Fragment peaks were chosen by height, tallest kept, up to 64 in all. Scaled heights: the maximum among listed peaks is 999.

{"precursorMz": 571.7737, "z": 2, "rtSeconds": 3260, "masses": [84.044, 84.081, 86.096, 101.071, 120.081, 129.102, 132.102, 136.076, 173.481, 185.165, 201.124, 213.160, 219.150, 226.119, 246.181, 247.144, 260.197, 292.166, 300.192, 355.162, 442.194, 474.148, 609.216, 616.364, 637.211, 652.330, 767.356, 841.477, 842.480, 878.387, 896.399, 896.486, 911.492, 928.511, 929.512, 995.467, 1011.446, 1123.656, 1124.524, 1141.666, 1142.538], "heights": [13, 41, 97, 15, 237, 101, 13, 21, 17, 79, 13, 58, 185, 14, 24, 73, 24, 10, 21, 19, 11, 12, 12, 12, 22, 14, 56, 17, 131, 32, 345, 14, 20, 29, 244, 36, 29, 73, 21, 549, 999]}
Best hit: FVEDDNYKL
Match probability: 99%
Could also be: nothing close
Modified residues: none | Bond coverage: 6 of 8 | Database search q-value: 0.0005 | Order not fixed by the main ion series: D5-Y7
Labelled peaks: p at 1142.538, y7 at 896.399, imm(F) at 120.081, a2 at 219.150, imm(L/I) at 86.096, b2 at 247.144, y6 at 767.356, imm(K-17) at 84.081, y8 at 995.467, y7-18 at 878.387, b8 at 1011.446, y2 at 260.197, imm(Y) at 136.076, y5 at 652.330, y1 at 132.102, imm(E-18) at 84.044, EDDN internal at 474.148
Likely interfering peptide: VLSPQELQKV (2+, m/z 570.84): b2 at 213.160, y2 at 246.181, b3 at 300.192, y5 at 616.364, y7 at 841.477, y8 at 928.511

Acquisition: In terms of species, the sample is from Homo sapiens. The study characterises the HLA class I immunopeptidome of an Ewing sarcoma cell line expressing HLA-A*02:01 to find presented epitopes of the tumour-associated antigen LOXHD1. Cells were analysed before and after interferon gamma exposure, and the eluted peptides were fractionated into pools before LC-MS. Take into account that no protease digestion was applied to these peptides. The data come from Orbitrap Fusion.